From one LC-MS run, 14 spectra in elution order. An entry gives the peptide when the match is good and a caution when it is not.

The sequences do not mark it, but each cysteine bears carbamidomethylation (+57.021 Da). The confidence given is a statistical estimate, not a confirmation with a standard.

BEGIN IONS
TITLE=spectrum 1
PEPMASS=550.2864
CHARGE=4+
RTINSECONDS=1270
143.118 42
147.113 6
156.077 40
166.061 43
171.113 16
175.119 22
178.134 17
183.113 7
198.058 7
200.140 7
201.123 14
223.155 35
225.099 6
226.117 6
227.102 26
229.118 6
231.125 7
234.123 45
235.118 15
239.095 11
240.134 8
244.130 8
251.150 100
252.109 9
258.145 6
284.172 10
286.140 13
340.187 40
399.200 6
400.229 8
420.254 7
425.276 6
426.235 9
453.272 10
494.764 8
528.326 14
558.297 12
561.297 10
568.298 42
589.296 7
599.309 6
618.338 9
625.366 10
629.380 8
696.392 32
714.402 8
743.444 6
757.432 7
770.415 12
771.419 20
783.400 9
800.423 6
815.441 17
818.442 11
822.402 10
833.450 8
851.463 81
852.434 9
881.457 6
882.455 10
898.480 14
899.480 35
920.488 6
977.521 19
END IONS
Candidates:
1) GLDLPHGGHLSHGYQTPQRK (0.99)
Mods: none; Molecular formula: C96H148N32O28; Calculated monoisotopic mass: 2197.1141 Da; Error: +1.1 ppm; Share of listed intensity explained: 14%; Stretches of unproven order: G1-L2, L4-H6, G7-H12, P17-R19
Fragment assignments: a2+ = 143.118, y1+ = 147.113, b2+ = 171.113, a3+ = 258.145, b3+ = 286.140, y4+ = 528.326, y5+ = 629.380, y6+ = 757.432, y14++ = 783.400, y7+ = 920.488, y8+ = 977.521

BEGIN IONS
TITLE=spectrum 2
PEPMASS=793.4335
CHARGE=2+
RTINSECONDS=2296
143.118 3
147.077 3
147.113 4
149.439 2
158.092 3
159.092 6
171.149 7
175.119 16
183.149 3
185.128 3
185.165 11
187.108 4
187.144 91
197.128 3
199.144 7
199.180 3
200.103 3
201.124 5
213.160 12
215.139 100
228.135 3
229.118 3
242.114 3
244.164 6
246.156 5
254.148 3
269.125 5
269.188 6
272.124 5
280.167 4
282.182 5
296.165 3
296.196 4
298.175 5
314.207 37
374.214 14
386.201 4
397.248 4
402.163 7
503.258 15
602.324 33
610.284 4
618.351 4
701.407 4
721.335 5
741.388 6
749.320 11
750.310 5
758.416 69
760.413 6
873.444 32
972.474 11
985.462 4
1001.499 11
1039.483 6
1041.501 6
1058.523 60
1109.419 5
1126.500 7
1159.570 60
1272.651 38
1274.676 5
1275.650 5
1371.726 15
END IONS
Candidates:
1) TIVLTGQDGVVEQAR (0.99)
Mods: none; Molecular formula: C67H116N20O24; Calculated monoisotopic mass: 1584.8471 Da; Error: +3.3 ppm; Share of listed intensity explained: 80%; Stretches of unproven order: T1-I2, G9-V10
Fragment assignments: y1-NH3+ = 158.092, int. VV-CO = 171.149, y1+ = 175.119, int. IV-CO = 185.165, a2+ = 187.144, b2-H2O+ = 197.128, int. VV = 199.144, int. QA = 200.103, int. VE-CO = 201.124, int. IV = 213.160, b2+ = 215.139, int. VE = 229.118, y2+ = 246.156, int. DGV = 272.124, b3-H2O+ = 296.196, b3+ = 314.207, y3+ = 374.214, int. TGQD = 402.163, y4+ = 503.258, y5+ = 602.324, y7-NH3+ = 741.388, y7+ = 758.416, y8+ = 873.444, y9+ = 1001.499, y10-NH3+ = 1041.501, y10+ = 1058.523, y11+ = 1159.570, y12+ = 1272.651, y13+ = 1371.726

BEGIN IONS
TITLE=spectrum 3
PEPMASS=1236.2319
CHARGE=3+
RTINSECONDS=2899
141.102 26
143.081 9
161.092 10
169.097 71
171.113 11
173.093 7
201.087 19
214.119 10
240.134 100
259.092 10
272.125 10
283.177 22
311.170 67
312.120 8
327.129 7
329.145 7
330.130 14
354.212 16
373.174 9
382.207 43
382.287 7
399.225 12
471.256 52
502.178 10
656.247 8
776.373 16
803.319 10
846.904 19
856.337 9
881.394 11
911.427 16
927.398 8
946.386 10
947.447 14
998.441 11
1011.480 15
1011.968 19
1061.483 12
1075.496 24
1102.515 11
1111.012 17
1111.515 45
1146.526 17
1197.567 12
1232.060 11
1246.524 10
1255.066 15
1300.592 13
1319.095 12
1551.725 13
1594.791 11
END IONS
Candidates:
1) VAIDSPDKTDEEIHAAEAEQAATN[+0.9840]GAEEAEAAPAAAAA (0.90)
Mods: deamidation on N24; Molecular formula: C153H240N42O65; Calculated monoisotopic mass: 3705.6766 Da; Error: -0.7 ppm; Share of listed intensity explained: 51%; Stretches of unproven order: V1-A2, I3-D4, S5-E12, I13-A16, A18-E19, T23-A32, P33-A36
Fragment assignments: y2-H2O+ = 143.081, y2+ = 161.092, b2+ = 171.113, y3-H2O+ = 214.119, int. AAP = 240.134, int. AAE = 272.125, int. AAPA = 311.170, int. EAE-H2O = 312.120, int. AEQ = 329.145, int. EAE = 330.130, int. PAAAA = 382.207, b4+ = 399.225, y6+ = 471.256, b16++ = 846.904, b17++ = 911.427, b19++ = 1011.480, b20++ = 1075.496, b21-NH3++ = 1102.515, b21++ = 1111.012, b22++ = 1146.526, b12+ = 1300.592

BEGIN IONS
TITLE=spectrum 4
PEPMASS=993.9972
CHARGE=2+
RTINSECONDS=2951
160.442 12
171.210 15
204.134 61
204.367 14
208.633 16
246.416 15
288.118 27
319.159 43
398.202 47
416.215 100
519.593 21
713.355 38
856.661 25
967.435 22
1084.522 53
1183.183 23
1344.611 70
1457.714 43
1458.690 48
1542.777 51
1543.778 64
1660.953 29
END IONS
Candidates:
1) RVVENDELEMEIIPN[+0.9840]GK via the M+1 peak (0.80)
2) other (0.20)
Fragment assignments: y2+ = 204.134, y3+ = 319.159, y4-H2O+ = 398.202, y4+ = 416.215, b6+ = 713.355, b9+ = 1084.522, b11+ = 1344.611, b12+ = 1457.714

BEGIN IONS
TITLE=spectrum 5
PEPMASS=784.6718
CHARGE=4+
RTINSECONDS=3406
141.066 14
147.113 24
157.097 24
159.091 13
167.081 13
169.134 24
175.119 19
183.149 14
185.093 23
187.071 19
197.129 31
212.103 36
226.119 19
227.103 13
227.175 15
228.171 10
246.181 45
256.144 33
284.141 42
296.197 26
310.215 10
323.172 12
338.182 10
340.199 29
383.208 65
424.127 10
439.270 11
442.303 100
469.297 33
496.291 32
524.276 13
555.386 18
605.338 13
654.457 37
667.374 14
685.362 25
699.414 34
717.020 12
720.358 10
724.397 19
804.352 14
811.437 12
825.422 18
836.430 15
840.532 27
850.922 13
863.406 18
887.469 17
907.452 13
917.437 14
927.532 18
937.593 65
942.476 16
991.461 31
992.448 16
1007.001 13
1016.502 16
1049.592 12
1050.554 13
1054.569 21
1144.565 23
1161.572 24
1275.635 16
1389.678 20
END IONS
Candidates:
1) ADPSPNKVDLGIGAYRDDNAKPWVLPVVK via the M+1 peak (0.90)
Mods: none; Molecular formula: C142H224N38O42; Calculated monoisotopic mass: 3133.6560 Da; Share of listed intensity explained: 43%; Stretches of unproven order: A1-D2, P3-K21, P26-V27
Fragment assignments: y1+ = 147.113, immonium W = 159.091, b2+ = 187.071, y2-H2O+ = 228.171, y2+ = 246.181, int. PVV = 296.197, int. VLP = 310.215, int. PNK = 340.199, int. PWV = 383.208, int. PNKV = 439.270, y4+ = 442.303, y8++ = 469.297, int. PWVL = 496.291, y5+ = 555.386, y6+ = 654.457, int. PNKVDL = 667.374, y7+ = 840.532, y8+ = 937.593, b19-NH3++ = 991.461

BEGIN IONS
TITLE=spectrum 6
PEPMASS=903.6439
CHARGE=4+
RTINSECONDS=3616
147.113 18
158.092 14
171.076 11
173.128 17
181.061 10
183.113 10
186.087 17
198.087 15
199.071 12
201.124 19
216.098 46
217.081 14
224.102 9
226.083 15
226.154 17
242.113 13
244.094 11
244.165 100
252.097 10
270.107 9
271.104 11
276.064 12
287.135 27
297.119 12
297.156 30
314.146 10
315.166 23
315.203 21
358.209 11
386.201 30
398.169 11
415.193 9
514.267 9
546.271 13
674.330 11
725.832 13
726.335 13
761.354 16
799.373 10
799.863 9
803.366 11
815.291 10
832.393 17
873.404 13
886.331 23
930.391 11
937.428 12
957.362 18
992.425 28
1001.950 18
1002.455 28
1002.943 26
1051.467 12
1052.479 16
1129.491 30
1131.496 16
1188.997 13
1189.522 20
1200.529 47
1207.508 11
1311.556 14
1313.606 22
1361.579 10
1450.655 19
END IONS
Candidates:
1) VTNAQSEGTTNEDCVEEFFHLAHCASQCAAPK via the M+3 peak (0.90)
2) VTNAQSEGTTN[+0.9840]EDCVEEFFHLAHCASQCAAPK via the M+2 peak (0.05)
Either deamidation, or the instrument picked a heavier isotope.
Mods: only the fixed ones; Molecular formula: C149H226N44O55S3; Calculated monoisotopic mass: 3607.5402 Da; Share of listed intensity explained: 75%; Stretches of unproven order: V1-T2, S6-E12, E17-F18, C28-A29
Fragment assignments (first sequence): y1+ = 147.113, int. NA-CO = 158.092, a2+ = 173.128, b2-H2O+ = 183.113, int. NA = 186.087, int. TN-H2O = 198.087, int. SE-H2O = 199.071, b2+ = 201.124, int. TN = 216.098, int. SE = 217.081, int. NE-H2O = 226.083, y2-H2O+ = 226.154, int. NE = 244.094, y2+ = 244.165, int. DC = 276.064, int. TNA = 287.135, b3-H2O+ = 297.156, int. NAQ = 314.146, b3+ = 315.166, y3+ = 315.203, a4+ = 358.209, b4+ = 386.201, int. TNAQ = 415.193, b5+ = 514.267, y5+ = 546.271, y6+ = 674.330, y13++ = 725.832, y13++ M+1 = 726.335, y7+ = 761.354, y14++ = 799.373, y8+ = 832.393, y16++ = 937.428, y9+ = 992.425, y17++ = 1001.950, y17++ M+1 = 1002.455, y18++ = 1051.467, y10+ = 1129.491, y19++ = 1131.496, y20++ = 1188.997, y11+ = 1200.529, y12+ = 1313.606, y13+ = 1450.655

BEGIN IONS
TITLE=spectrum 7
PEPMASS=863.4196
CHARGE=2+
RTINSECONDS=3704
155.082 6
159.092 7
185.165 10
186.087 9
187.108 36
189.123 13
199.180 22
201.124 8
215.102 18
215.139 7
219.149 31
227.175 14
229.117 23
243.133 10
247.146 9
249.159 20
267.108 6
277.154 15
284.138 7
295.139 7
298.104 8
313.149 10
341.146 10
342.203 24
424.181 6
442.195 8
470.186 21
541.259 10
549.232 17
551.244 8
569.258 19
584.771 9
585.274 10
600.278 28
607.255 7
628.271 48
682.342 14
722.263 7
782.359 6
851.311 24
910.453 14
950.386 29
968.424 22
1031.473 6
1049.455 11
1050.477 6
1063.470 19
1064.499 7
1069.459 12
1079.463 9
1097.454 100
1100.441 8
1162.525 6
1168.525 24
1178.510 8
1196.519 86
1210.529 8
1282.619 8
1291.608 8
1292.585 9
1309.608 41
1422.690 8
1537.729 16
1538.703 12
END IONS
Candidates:
1) FVDEHPGGEEVLLDVA (0.99)
Mods: none; Molecular formula: C77H116N18O27; Calculated monoisotopic mass: 1724.8257 Da; Error: -0.6 ppm; Share of listed intensity explained: 69%; Stretches of unproven order: F1-V2, D3-H5, P6-G7, G8-E9, V15-A16
Fragment assignments: int. PG = 155.082, int. VD-CO = 187.108, y2+ = 189.123, int. LL-CO = 199.180, int. EV-CO = 201.124, int. VD = 215.102, a2+ = 219.149, int. LL = 227.175, int. EV = 229.117, b2+ = 247.146, int. EH = 267.108, int. PGGE = 341.146, int. EVL = 342.203, int. PGGEE = 470.186, b10++ = 549.232, int. PGGEEV = 569.258, a5+ = 600.278, b5+ = 628.271, b7+ = 782.359, b9-H2O+ = 950.386, b9+ = 968.424, a10+ = 1069.459, b10-H2O+ = 1079.463, b10+ = 1097.454, a11+ = 1168.525, b11-H2O+ = 1178.510, b11+ = 1196.519, b12-H2O+ = 1291.608, b12+ = 1309.608, b13+ = 1422.690, b14+ = 1537.729

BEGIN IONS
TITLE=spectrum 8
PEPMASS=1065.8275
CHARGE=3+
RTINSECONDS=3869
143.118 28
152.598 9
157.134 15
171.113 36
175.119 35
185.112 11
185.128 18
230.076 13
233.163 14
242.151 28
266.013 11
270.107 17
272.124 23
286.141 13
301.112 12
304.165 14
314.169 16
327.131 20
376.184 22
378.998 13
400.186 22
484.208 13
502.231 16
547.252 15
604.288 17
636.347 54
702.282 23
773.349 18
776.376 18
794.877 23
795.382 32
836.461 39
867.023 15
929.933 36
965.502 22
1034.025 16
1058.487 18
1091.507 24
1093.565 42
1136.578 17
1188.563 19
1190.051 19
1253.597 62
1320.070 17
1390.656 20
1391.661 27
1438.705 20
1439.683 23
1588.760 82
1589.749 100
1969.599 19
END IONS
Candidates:
1) VADNFDGVFISNGPGDPTHCQETVYNLAR via the M+2 peak (0.99)
Mods: only the fixed ones; Molecular formula: C138H205N39O47S; Calculated monoisotopic mass: 3192.4571 Da; Share of listed intensity explained: 59%; Stretches of unproven order: V1-A2, D6-V8, F9-I10, S11-D16, P17-T18, T23-V24, Y25-A28
Fragment assignments: a2+ = 143.118, int. LA-CO = 157.134, b2+ = 171.113, y1+ = 175.119, int. LA = 185.128, int. DN = 230.076, int. PGD = 270.107, int. DGV = 272.124, b3+ = 286.141, int. ADN = 301.112, int. GVF = 304.165, int. GPGD = 327.131, b4+ = 400.186, b5+ = 547.252, y5+ = 636.347, b7-NH3+ = 702.282, y13++ = 794.877, y13++ M+1 = 795.382, y7+ = 836.461, y8+ = 965.502, y19++ = 1058.487, y9+ = 1093.565, y21++ = 1188.563, y10+ = 1253.597, y11+ = 1390.656, y11+ M+1 = 1391.661, y13+ = 1588.760

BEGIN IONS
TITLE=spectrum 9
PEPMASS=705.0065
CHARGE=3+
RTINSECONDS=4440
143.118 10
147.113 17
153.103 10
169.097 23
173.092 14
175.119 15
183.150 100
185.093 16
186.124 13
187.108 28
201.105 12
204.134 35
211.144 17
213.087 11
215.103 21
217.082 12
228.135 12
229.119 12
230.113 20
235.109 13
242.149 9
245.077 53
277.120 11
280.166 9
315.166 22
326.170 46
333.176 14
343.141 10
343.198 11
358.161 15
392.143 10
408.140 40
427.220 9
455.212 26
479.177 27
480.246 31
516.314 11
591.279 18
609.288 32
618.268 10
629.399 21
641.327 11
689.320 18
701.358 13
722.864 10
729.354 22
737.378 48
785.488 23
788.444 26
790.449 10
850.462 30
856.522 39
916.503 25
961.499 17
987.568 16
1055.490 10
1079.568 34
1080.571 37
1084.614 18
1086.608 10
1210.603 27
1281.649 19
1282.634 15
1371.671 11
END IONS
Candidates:
1) VDPIDEYAMTQLKEFEGK (0.99)
Mods: none; Molecular formula: C94H145N21O32S; Calculated monoisotopic mass: 2112.0085 Da; Error: -5.1 ppm; Share of listed intensity explained: 47%; Stretches of unproven order: V1-D2, P3-E6, T10-Q11
Fragment assignments: y1+ = 147.113, y2-H2O+ = 186.124, a2+ = 187.108, y2+ = 204.134, b2+ = 215.103, y3-H2O+ = 315.166, int. DPI = 326.170, y3+ = 333.176, int. TQL = 343.198, int. IDE = 358.161, int. DEY = 408.140, int. PIDE = 455.212, int. DEYA = 479.177, y4+ = 480.246, y5-H2O+ = 591.279, y5+ = 609.288, y11++ = 641.327, y12++ = 722.864, y6+ = 737.378, y7+ = 850.462, y8-NH3+ = 961.499, y9+ = 1079.568, y9+ M+1 = 1080.571, y10+ = 1210.603, y11+ = 1281.649

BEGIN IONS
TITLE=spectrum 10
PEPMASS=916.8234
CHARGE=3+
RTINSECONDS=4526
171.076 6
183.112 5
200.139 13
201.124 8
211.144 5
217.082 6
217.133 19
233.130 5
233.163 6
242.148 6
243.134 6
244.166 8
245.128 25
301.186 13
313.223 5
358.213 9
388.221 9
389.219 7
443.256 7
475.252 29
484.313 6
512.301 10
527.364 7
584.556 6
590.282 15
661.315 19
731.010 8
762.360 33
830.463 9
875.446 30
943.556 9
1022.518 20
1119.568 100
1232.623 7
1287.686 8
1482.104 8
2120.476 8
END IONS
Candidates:
1) AKIELSSTLQTDINLPFITADSSGPK via the M+2 peak (0.98)
Mods: none; Molecular formula: C121H200N30O42; Calculated monoisotopic mass: 2745.4436 Da; Share of listed intensity explained: 83%; Stretches of unproven order: A1-K2, E4-T8, Q10-D12, I13-L15, P25-K26
Fragment assignments: b2-NH3+ = 183.112, b2+ = 200.139, int. LS = 201.124, int. LP = 211.144, int. TD = 217.082, int. PF-CO = 217.133, int. LQ = 242.148, int. IE = 243.134, y2+ = 244.166, int. PF = 245.128, y3+ = 301.186, b3+ = 313.223, int. LPF = 358.213, y4+ = 388.221, y5+ = 475.252, int. KIEL = 484.313, y6+ = 590.282, y7+ = 661.315, y8+ = 762.360, b8+ = 830.463, y9+ = 875.446, b9+ = 943.556, y10+ = 1022.518, y11+ = 1119.568, b12+ = 1287.686

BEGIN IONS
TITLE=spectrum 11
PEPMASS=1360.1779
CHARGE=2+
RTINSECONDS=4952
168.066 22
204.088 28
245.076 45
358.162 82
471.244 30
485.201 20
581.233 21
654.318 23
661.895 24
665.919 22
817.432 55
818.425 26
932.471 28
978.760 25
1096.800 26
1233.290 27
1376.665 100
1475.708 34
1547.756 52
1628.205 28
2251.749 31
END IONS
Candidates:
1) DELILSGNSLEAVSQSAADIQQICR via the M+2 peak (0.90)
Mods: only the fixed ones; Molecular formula: C112H189N33O43S; Calculated monoisotopic mass: 2716.3338 Da; Share of listed intensity explained: 50%; Stretches of unproven order: D1-E2, L5-A12, S14-A18, I20-R25
Fragment assignments: b2+ = 245.076, b3+ = 358.162, b4+ = 471.244, y6+ = 817.432, y7+ = 932.471, y12+ = 1376.665, y13+ = 1475.708

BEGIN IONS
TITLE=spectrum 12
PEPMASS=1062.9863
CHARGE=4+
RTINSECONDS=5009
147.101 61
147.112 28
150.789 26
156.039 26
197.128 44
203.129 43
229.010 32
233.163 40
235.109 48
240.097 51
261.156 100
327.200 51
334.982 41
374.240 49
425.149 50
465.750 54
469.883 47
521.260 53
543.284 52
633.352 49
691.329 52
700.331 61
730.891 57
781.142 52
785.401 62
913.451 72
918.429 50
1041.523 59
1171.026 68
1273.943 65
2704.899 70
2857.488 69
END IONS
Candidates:
1) TPTKDIEQQLEDFCSLCTYVSGQYDRDESFMQLNK via the M+3 peak (0.60)
2) other (0.40)
Fragment assignments: y1+ = 147.112, y2+ = 261.156, y3+ = 374.240, int. CTY = 425.149, b9++ = 521.260, b5+ = 543.284, b12-NH3++ = 691.329, b7+ = 785.401, b8+ = 913.451, b9+ = 1041.523, y19++ = 1171.026

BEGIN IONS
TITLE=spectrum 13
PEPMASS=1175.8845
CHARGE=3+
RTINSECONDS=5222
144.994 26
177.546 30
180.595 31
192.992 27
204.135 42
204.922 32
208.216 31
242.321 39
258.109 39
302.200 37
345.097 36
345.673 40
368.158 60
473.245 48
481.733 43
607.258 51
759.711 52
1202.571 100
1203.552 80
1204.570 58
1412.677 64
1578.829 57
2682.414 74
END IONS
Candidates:
1) EQQAAEEAGDWQVLLDAGAEPLPSGCGPCIGLGK via the M+2 peak (0.35)
2) EQQAAEEAGDWQ[+0.9840]VLLDAGAEPLPSGCGPCIGLGK via the M+1 peak (0.25)
3) other (0.40)
Either deamidation, or the instrument picked a heavier isotope.
Fragment assignments (first sequence): y2+ = 204.135, b2+ = 258.109, b3-H2O+ = 368.158, y12+ = 1202.571, y14+ = 1412.677

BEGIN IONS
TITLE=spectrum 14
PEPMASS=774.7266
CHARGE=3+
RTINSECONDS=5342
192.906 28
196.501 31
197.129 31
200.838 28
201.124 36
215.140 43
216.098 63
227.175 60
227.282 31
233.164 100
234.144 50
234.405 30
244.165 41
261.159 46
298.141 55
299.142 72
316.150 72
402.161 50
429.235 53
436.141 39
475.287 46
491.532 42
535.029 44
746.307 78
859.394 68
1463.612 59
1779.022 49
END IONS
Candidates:
1) SQADCAILIIAAGTGEFEAGISK (0.90)
Mods: only the fixed ones; Molecular formula: C100H164N26O35S; Calculated monoisotopic mass: 2321.1573 Da; Error: +0.3 ppm; Share of listed intensity explained: 26%; Stretches of unproven order: S1-Q2, A3-D4, C5-I7, I9-E18, A19-I21, S22-K23
Fragment assignments: b2+ = 216.098, y2+ = 234.144, b4+ = 402.161, y5+ = 475.287, b7+ = 746.307, b8+ = 859.394

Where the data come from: The sample analysed here came from Madurella mycetomatis. Mycelia grown 7 days in iron-deplete medium, ground in liquid nitrogen, SDS lysis, FASP tryptic digest; 250 ng peptides on Dionex RSLCnano with Q Exactive, 2 h 13 min gradient, Top15 DDA; Proteome Discoverer search. Recorded for this sample: strain: MM55; material: mycelia; treatment: iron limitation; time: 7 days; medium: iron-deplete yeast nitrogen base with glucose and glutamine, pH 6.5; extract: SDS lysate, FASP tryptic digest. The sample was digested using trypsin. The mass spectrometer used was Q Exactive, with HCD as the fragmentation method.